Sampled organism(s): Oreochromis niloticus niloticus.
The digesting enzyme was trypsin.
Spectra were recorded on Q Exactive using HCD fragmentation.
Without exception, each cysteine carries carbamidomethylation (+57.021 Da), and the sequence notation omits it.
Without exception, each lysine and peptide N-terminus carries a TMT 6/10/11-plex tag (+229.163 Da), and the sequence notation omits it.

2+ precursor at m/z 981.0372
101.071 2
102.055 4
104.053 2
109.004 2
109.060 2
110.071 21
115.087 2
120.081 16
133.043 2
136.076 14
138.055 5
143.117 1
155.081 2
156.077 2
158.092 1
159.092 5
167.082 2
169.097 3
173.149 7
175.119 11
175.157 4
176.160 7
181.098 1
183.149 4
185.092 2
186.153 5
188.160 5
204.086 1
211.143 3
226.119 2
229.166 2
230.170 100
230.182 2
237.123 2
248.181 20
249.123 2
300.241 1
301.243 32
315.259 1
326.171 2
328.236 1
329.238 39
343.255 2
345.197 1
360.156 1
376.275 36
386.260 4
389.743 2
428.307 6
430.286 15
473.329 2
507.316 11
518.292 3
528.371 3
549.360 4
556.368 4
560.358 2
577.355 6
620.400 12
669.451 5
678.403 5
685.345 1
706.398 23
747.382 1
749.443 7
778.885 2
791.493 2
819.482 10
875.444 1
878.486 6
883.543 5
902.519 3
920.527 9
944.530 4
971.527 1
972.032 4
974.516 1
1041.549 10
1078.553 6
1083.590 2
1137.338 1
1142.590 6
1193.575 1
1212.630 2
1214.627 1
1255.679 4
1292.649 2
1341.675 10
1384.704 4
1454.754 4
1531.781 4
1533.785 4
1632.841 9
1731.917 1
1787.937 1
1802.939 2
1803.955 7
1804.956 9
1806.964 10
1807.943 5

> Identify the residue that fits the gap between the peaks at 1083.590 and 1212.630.
Measured gap 129.040 versus residue mass 129.043: a match to glutamate (E).

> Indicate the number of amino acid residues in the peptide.
12 residues in total.

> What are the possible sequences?
VTFELTYEELMK 99%

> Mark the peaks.
376.28 = y1 +K, 507.32 = y2 +M, 620.40 = y3 +L, 749.44 = y4 +E, 878.49 = y5 +E, 1041.55 = y6 +Y, 1142.59 = y7 +T, 1255.68 = y8 +L, 1531.78 = y10 +FE, 1632.84 = y11 +T, 329.24 = b1 +V, 430.29 = b2 +T, 577.36 = b3 +F, 706.40 = b4 +E, 819.48 = b5 +L, 920.53 = b6 +T, 1083.59 = b7 +Y, 1212.63 = b8 +E, 1341.68 = b9 +E, 1454.75 = b10 +L, 902.52 = b6-H2O, 301.24 = a1, 549.36 = a3, 678.40 = a4, 972.03 = precursor-H2O 2+, 249.12 = internal-TF, 102.06 = immonium E, 104.05 = immonium M, 120.08 = immonium F, 136.08 = immonium Y, 230.17 = intact tag